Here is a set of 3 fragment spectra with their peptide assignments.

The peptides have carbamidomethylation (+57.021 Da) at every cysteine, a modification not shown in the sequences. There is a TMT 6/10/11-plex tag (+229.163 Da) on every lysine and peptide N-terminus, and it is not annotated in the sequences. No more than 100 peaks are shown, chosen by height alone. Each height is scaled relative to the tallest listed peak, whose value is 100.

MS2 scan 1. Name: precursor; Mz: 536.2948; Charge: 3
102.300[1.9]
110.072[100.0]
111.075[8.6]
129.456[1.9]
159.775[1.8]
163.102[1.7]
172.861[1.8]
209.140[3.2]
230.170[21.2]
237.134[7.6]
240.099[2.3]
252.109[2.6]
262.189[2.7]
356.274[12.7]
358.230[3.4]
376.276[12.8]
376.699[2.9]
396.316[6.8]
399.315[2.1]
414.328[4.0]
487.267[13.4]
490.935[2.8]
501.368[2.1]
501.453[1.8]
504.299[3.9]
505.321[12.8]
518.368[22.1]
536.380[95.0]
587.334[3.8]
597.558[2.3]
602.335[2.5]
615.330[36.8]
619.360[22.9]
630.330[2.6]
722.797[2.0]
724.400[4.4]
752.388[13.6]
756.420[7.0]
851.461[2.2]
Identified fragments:
imm H 110.072
imm H M+1 111.075
int HV-CO 209.140
tag ion 230.170
int HV 237.134
int HN 252.109
b1 358.230
y1 376.276
b4++ 376.699
b2 487.267
y2 505.321
a3 587.334
y3-NH3 602.335
b3 615.330
y3 619.360
b4 752.388
y4 756.420
b5 851.461
Rank 1: QEQHVHNEK
P(correct): 0.99

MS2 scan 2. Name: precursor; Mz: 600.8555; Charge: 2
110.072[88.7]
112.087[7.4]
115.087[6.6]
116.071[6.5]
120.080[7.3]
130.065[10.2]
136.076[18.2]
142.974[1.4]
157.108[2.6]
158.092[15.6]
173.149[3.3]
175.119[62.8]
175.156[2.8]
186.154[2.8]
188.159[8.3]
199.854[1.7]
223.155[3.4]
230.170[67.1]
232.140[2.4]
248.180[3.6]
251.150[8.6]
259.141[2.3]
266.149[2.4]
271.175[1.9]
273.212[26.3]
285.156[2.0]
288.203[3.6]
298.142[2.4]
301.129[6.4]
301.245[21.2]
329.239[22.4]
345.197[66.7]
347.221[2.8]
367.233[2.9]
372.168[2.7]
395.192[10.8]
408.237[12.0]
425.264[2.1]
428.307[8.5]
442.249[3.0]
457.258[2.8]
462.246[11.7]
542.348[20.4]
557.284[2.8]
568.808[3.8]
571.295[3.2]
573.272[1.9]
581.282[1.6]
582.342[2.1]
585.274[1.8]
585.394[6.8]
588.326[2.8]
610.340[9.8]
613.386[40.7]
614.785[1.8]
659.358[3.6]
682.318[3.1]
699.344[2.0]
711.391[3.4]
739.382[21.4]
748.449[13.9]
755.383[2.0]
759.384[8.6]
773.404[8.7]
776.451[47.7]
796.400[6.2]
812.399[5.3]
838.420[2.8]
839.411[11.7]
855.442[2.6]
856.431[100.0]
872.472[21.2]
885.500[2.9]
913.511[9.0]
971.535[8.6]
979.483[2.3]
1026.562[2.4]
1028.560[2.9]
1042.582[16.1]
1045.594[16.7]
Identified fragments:
imm H 110.072
imm R-NH3 112.087
imm Y 136.076
y1-H2O 157.108
y1-NH3 158.092
y1 175.119
int HL-CO 223.155
tag ion 230.170
int HL 251.150
y2-NH3 271.175
int VNA 285.156
y2 288.203
int YH 301.129
a1 301.245
b1 329.239
int AYH 372.168
y3-NH3 408.237
y3 425.264
b2 428.307
b6++ 457.258
b3 542.348
y4-NH3 571.295
a4 585.394
y4 588.326
b4 613.386
y5 659.358
a5 748.449
y6 773.404
b5 776.451
y7-NH3 855.442
y7 872.472
b6 913.511
Rank 1: VVNAYHLR
P(correct): 0.99

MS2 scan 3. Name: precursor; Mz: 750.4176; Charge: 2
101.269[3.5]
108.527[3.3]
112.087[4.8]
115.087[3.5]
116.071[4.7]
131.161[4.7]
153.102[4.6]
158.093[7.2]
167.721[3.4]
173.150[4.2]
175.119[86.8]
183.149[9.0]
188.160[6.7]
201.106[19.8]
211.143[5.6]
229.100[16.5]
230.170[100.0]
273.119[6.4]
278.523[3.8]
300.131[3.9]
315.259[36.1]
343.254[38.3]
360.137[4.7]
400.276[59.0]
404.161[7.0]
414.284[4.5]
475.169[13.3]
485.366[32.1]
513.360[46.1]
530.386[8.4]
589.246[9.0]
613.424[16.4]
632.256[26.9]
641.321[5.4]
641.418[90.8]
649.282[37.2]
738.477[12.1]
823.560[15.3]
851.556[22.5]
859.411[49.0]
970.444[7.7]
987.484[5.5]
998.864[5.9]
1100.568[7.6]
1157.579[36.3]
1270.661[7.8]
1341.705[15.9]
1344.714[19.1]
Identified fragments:
imm R-NH3 112.087
y1-NH3 158.093
y1 175.119
int PI-CO 183.149
int PM-CO 201.106
int PI 211.143
int PM 229.100
tag ion 230.170
y2-NH3 273.119
a1 315.259
b1 343.254
b2 400.276
y3-NH3 404.161
int PMMD 475.169
a3 485.366
b3 513.360
a4 613.424
y5-NH3 632.256
b4 641.418
y5 649.282
b5 738.477
a6 823.560
b6 851.556
y7 859.411
y8-NH3 970.444
y8 987.484
y9 1100.568
y10 1157.579
Rank 1: LGIQPIPMMDR
P(correct): 0.99

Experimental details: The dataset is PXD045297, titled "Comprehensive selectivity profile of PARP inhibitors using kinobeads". Species of origin: Homo sapiens. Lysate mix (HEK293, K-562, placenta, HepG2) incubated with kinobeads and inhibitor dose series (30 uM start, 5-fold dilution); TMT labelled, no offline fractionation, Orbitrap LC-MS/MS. Sample details: material: lysate mix of HEK293, K-562, HepG2 cells and placenta; method: kinobeads pull-down, TMT labelled. Enzyme used for proteolysis: trypsin.